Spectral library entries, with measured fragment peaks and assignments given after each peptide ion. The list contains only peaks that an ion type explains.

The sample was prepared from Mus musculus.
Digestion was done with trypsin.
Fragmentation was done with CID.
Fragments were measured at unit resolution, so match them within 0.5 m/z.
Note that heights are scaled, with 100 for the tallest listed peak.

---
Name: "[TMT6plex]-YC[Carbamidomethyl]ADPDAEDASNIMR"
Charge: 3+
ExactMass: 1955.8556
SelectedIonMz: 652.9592
data:
  - [306.19, 21, "y2"]
  - [512.02, 48, "b7^2+"]
  - [533.12, 23, "y4"]
  - [576.49, 35, "b8^2+"]
  - [610.11, 19, "y11^2+"]
  - [620.31, 32, "y5"]
  - [624.29, 12, "b3"]
  - [633.70, 13, "b9^2+"]
  - [647.29, 35, "precursor-H2O^3+"]
  - [669.34, 32, "b10^2+"]
  - [691.27, 12, "y6"]
  - [712.96, 35, "b11^2+"]
  - [739.20, 40, "b4"]
  - [740.13, 16, "b4 isotope"]
  - [806.29, 19, "y7"]
  - [826.65, 100, "b13^2+"]
  - [892.12, 48, "b14^2+"]
Chance of being right: 99%

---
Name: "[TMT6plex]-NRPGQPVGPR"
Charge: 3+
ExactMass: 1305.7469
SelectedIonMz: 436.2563
data:
  - [250.76, 19, "b2^2+"]
  - [263.27, 13, "y5^2+"]
  - [329.12, 18, "y3"]
  - [391.75, 35, "b5^2+"]
  - [410.09, 29, "y4-H2O"]
  - [428.24, 9, "y4"]
  - [430.49, 56, "precursor-H2O^3+"]
  - [440.39, 13, "b6^2+"]
  - [483.15, 28, "b2-NH3"]
  - [489.81, 51, "b7^2+"]
  - [518.32, 100, "b8^2+"]
  - [525.13, 85, "y5"]
  - [526.17, 14, "y5 isotope"]
  - [566.92, 37, "b9^2+"]
  - [807.20, 16, "y8"]
Chance of being right: 99%